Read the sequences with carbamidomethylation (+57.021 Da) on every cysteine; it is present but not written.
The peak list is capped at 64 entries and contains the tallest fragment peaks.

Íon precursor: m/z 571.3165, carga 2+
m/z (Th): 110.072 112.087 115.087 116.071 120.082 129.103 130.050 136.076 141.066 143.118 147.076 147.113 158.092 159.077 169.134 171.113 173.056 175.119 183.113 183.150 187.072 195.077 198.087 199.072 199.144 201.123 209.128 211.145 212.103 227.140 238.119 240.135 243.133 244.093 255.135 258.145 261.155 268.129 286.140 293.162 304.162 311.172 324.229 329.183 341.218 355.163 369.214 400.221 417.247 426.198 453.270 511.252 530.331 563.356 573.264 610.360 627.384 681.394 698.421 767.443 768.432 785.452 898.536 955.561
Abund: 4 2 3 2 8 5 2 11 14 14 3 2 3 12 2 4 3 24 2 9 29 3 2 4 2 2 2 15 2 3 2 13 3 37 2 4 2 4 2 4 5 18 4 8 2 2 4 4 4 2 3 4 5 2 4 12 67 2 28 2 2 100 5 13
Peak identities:
y1: 175.119
y2: 304.162
y3: 417.247
y4: 530.331
y5: 627.384
y6: 698.421
y7: 785.452
y8: 898.536
y9: 955.561
b2: 187.072
b3: 244.093
y1-17: 158.092
y3-17: 400.221
y5-17: 610.360
y6-17: 681.394
y7-18: 767.443
y7-17: 768.432
b5-18: 426.198
a2: 159.077
GL-28 internal: 143.118
GL internal: 171.113
DG internal: 173.056
LS-18 internal: 183.113
PL-28 internal: 183.150
LS internal: 201.123
PL internal: 211.145
GLS-18 internal: 240.135
IE internal: 243.133
GLS internal: 258.145
DGL internal: 286.140
PLI internal: 324.229
GLSA internal: 329.183
LSAP internal: 369.214
PLIE internal: 453.270
imm. R-17: 112.087
Candidate sequences:
1) ADGLSAPLIER (very strong, 99%)
Modified residues: none; Monoisotopic mass: 1140.6139 Da; Intensity explained: 79%; Backbone bonds with an ion: 9 of 10; Order not fixed by the main ion series: A1-D2

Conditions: Sample details: material: cell pellet. The protein sample was treated with trypsin for digestion. Measured on Q Exactive.